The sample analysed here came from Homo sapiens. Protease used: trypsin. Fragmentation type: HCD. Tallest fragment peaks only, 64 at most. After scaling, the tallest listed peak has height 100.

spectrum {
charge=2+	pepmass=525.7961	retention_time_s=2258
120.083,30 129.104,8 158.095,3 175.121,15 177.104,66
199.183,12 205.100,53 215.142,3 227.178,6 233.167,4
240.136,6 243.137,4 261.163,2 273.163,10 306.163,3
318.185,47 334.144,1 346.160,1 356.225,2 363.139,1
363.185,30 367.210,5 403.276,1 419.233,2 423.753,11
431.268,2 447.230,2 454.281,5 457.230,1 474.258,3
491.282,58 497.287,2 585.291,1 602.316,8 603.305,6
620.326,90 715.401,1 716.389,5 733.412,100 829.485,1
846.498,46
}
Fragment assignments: 175.121 = y1; 306.163 = y2; 363.185 = y3; 491.282 = y4; 620.326 = y5; 733.412 = y6; 367.210 = y6(2+); 846.498 = y7; 423.753 = y7(2+); 497.287 = y8(2+); 205.100 = b2; 318.185 = b3; 431.268 = b4; 158.095 = y1-17; 346.160 = y3-17; 474.258 = y4-17; 602.316 = y5-18; 603.305 = y5-17; 715.401 = y6-18; 716.389 = y6-17; 177.104 = a2; 403.276 = a4; 199.183 = int(LL-28); 215.142 = int(LE-28); 227.178 = int(LL); 233.167 = int(FL-28); 243.137 = int(LE); 261.163 = int(FL); 356.225 = int(LLE); 120.083 = imm F
Call: GFLLEKGMR - 99%
PTMs: none
Formula: C47H79N13O12S
Protein: Glutaryl-CoA dehydrogenase, mitochondrial (GCDH, Q92947)
Neutral mass: 1049.578 Da
Residues the ladder does not order: none